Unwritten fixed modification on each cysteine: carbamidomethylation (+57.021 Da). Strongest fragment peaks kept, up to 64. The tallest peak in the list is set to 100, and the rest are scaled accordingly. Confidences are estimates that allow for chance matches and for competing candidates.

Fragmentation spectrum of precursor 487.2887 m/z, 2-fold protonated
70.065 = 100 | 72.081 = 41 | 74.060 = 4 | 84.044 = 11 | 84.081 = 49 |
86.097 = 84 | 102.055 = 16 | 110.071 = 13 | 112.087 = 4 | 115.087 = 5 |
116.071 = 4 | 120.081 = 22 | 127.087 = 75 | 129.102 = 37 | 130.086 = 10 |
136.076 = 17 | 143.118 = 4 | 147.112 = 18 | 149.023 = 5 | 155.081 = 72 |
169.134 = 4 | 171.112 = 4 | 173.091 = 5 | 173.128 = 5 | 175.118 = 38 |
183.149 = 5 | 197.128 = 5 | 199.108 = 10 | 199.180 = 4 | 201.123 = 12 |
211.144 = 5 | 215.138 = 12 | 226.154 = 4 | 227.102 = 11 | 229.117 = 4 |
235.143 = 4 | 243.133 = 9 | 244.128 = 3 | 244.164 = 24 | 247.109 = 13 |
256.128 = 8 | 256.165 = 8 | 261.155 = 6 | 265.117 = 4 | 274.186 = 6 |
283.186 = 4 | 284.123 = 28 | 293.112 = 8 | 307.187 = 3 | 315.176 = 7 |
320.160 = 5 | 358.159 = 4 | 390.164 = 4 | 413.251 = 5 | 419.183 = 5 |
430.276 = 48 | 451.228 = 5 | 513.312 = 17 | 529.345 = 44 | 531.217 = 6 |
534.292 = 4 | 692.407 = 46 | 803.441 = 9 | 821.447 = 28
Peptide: KYEIPVPK (90%)
Calculated monoisotopic mass: 972.5644 Da | Precursor error: -1.6 ppm | Explained intensity: 38% | Protein's organism: Schistosoma mansoni | Neutral mass: 972.563 Da | Stretches of unproven order: K1-I4, P5-V6
Assignments: {"y1": 147.112, "y2": 244.164, "b4": 534.292, "y1-H2O": 129.102, "y1-NH3": 130.086, "y2-H2O": 226.154, "Imm-P": 70.065, "Imm-V": 72.081, "Imm-E-H2O": 84.044, "Imm-K-NH3": 84.081, "Imm-L/I": 86.097, "Imm-E": 102.055, "Imm-Y": 136.076}
Probably co-isolated: GPEYVGVVR/2 at m/z 488.27, with b2 155.081, y1 175.118, y2 274.186, b3 284.123, y4 430.276, y5 529.345, y6 692.407, y7 821.447

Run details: Sample source (organism): Schistosoma mansoni. Recorded for this sample: material: male head; time: adult, 45 days after mouse infection; sex: male. The proteins were cleaved with trypsin.